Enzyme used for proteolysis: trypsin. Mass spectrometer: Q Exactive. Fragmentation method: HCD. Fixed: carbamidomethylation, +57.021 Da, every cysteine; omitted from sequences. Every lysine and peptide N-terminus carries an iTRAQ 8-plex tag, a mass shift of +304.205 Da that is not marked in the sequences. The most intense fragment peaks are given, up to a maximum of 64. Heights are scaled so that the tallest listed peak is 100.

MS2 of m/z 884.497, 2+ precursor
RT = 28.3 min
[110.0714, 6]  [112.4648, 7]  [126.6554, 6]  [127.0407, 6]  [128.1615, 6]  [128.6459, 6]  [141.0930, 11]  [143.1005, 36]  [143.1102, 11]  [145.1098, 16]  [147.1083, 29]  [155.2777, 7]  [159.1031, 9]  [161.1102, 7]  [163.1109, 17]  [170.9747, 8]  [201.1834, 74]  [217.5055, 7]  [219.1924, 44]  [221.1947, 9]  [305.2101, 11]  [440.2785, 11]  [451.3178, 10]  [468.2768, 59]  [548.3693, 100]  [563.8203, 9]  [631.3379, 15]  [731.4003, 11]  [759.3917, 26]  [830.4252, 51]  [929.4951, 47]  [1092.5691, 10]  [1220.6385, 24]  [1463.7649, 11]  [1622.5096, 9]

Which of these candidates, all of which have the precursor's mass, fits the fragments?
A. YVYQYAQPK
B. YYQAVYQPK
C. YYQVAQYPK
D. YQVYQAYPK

YYQAVYQPK, choice B. Number of matched b and y ions: 5 for A, 9 for B, 7 for C and 4 for D.

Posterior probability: 0.99
Annotation:
  305.21 intact tag
  440.28 a1
  451.32 y1
  468.28 b1
  548.37 y2
  631.34 b2
  731.40 a3
  759.39 b3
  830.43 b4
  929.50 b5
  1092.57 b6
  1220.64 b7